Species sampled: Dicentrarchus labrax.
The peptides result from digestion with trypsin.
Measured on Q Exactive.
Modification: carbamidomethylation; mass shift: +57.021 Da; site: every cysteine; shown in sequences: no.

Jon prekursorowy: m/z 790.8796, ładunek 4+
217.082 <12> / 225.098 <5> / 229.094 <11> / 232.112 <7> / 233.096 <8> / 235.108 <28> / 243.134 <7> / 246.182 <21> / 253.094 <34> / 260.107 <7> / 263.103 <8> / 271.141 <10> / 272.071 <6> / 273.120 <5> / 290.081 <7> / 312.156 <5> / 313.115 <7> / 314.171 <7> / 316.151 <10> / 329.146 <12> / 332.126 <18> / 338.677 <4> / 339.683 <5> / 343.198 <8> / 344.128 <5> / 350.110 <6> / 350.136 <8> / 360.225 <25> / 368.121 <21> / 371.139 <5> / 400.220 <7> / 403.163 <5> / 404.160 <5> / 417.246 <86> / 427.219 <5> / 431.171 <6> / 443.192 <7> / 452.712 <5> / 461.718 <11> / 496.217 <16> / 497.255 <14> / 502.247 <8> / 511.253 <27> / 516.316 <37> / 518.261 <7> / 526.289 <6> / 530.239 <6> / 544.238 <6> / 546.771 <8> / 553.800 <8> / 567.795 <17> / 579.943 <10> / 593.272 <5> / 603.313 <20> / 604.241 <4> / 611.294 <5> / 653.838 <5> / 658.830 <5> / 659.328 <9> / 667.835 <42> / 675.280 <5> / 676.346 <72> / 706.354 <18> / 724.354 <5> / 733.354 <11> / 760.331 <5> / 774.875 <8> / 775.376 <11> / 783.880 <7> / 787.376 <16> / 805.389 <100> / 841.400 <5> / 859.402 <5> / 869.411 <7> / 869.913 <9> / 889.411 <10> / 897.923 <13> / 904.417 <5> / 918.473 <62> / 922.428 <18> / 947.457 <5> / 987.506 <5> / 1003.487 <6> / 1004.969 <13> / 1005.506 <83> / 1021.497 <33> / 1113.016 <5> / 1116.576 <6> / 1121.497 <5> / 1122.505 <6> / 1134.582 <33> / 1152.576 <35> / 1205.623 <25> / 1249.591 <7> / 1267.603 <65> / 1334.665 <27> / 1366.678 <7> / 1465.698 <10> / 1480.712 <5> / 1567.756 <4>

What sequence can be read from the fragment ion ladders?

From precursor m/z 790.8796 and charge 4+, the neutral mass comes to 3159.489 Da.

y series, read from the C-terminus, starting from water plus a proton (19.018):
y2 246.182: +227.164 = a gap that could be K + V
y3 360.225: +114.043 = N
y4 417.246: +57.021 = G
y5 516.316: +99.070 = V
y6 676.346: +160.030 = C(+57.02)
y7 805.389: +129.043 = E
y8 918.473: +113.084 = L/I
y9 1005.506: +87.033 = S
y10 1152.576: +147.070 = F
y11 1267.603: +115.027 = D
y12 1366.678: +99.075 = V
y? 1480.712: +114.034 = tentatively N, or G + G
What remains between the final y ion and the whole peptide (MH+)? 1679.78 = residues not identified by this step

b series from the N-terminal end, starting value H+ (1.007):
b2 253.094: +252.087 = a gap that could be D + H
b3 368.121: +115.027 = D
b4 496.217: +128.096 = K
b5 593.272: +97.055 = P
b6 706.354: +113.082 = L/I
b8 922.428: +216.074 = a gap that could be D + T, or E + S
b9 1021.497: +99.069 = V
b10 1134.582: +113.085 = L/I
b11 1205.623: +71.041 = A
b12 1334.665: +129.042 = E
b13 1465.698: +131.033 = M

b 1465.698 plus y 1480.712 differs from the neutral mass plus two protons by 215.09 = a gap that could be N + T, or Q + S

These steps get as far as [252.087]DKPL[216.074]VLAEM[215.09][114.034]VDFSLECVGN[227.164], leaving the gaps open. Mass does not tell L from I, so L stands for either.

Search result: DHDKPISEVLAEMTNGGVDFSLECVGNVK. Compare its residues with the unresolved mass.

Gap 252.087 -> DH (252.086)
Gap 216.074 -> SE (216.075)
Gap 215.09 -> TN (215.091)
Gap 114.034 -> GG (114.043)
Gap 227.164 -> VK (227.163)
Its calculated mass is 3159.485 Da, and the precursor gives 3159.489.

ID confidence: 0.99
Ion assignments: {"y2": 246.182, "y3": 360.225, "y4": 417.246, "y5": 516.316, "y6": 676.346, "y6 2+": 338.677, "y7": 805.389, "y8": 918.473, "y9": 1005.506, "y10": 1152.576, "y11": 1267.603, "y12": 1366.678, "y14": 1480.712, "b2": 253.094, "b3": 368.121, "b4": 496.217, "b5": 593.272, "b6": 706.354, "b8": 922.428, "b8 2+": 461.718, "b9": 1021.497, "b9 2+": 511.253, "b10": 1134.582, "b10 2+": 567.795, "b11": 1205.623, "b11 2+": 603.313, "b12": 1334.665, "b12 2+": 667.835, "b13": 1465.698, "b13 2+": 733.354, "b14 2+": 783.880, "b16 2+": 869.411, "b16 3+": 579.943, "b17 2+": 897.923, "b18 2+": 947.457, "b19 2+": 1004.969, "y3-NH3": 343.198, "y4-NH3": 400.220, "y7-H2O": 787.376, "y11-H2O": 1249.591, "b3-H2O": 350.110, "b7-H2O": 775.376, "b8-H2O": 904.417, "b8-H2O 2+": 452.712, "b9-H2O": 1003.487, "b9-H2O 2+": 502.247, "b10-H2O": 1116.576, "b12-H2O 2+": 658.830, "b13-H2O 2+": 724.354, "b14-H2O 2+": 774.875, "b17-NH3 2+": 889.411, "b21-H2O 2+": 1113.016, "a2": 225.098, "internal SE": 217.082, "internal NGG": 229.094, "internal CV-CO": 232.112, "internal MT": 233.096, "internal FS": 235.108, "internal LE": 243.134, "internal CV": 260.107, "internal DF": 263.103, "internal VGN": 271.141, "internal EC-H2O": 272.071, "internal TNG": 273.120, "internal EC": 290.081, "internal LAE": 314.171, "internal SEV": 316.151, "internal GGVD": 329.146, "internal AEM": 332.126, "internal DFS": 350.136, "internal LEC": 403.163, "internal MTNG": 404.160, "internal PISE": 427.219, "internal CVGN": 431.171, "internal PISEV": 526.289, "b16 2+ isotope": 869.913}